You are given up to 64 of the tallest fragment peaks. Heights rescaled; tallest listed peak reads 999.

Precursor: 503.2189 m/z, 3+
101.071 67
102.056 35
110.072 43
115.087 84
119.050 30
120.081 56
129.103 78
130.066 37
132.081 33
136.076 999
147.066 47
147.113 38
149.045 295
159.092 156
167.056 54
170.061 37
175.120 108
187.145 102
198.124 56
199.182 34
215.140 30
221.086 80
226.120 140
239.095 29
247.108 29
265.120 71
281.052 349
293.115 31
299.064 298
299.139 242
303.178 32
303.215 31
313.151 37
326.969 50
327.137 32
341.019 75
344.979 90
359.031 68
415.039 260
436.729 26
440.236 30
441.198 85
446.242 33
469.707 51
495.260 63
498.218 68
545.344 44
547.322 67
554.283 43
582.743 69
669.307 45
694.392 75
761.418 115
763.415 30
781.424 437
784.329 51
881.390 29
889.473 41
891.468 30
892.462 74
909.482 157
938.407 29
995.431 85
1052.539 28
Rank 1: YYWGGPDDNHQR
Assignment confidence: almost certain, 99%
Modified residues: none
Elemental formula: C67H86N20O21
Monoisotopic mass: 1506.6276 Da
Intensity explained: 37%
Bond coverage: 10 of 11
Taxon: Saccharomyces cerevisiae
Observed mass: 1506.635 Da
Fragment annotation: 175.12 y1 +R | 303.18 y2 +Q | 440.24 y3 +H | 554.28 y4 +N | 669.31 y5 +D | 784.33 y6 +D | 881.39 y7 +P | 441.20 y7++ | 938.41 y8 +G | 469.71 y8++ | 995.43 y9 +G | 498.22 y9++ | 327.14 b2 +YY | 582.74 y10-NH3++ | 299.14 a2 | 101.07 imm Q | 110.07 imm H | 136.08 imm Y | 159.09 imm W
Probable second peptide in the scan: YYEYQSELEKR (3+), giving 303.22 y2 | 545.34 y4 | 761.42 y6 | 889.47 y7 | 1052.54 y8

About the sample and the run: Organism(s): Saccharomyces cerevisiae. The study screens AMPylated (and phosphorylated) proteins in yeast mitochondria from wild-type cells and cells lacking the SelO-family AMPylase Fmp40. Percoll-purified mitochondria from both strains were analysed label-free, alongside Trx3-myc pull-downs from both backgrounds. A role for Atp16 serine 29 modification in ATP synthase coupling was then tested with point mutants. Conditions of this sample: material: mitochondria; genotype: fmp40 deletion; method: Orbitrap Exploris 480, DDA positive mode. The proteins had been digested by trypsin. Which fragmentation method? HCD.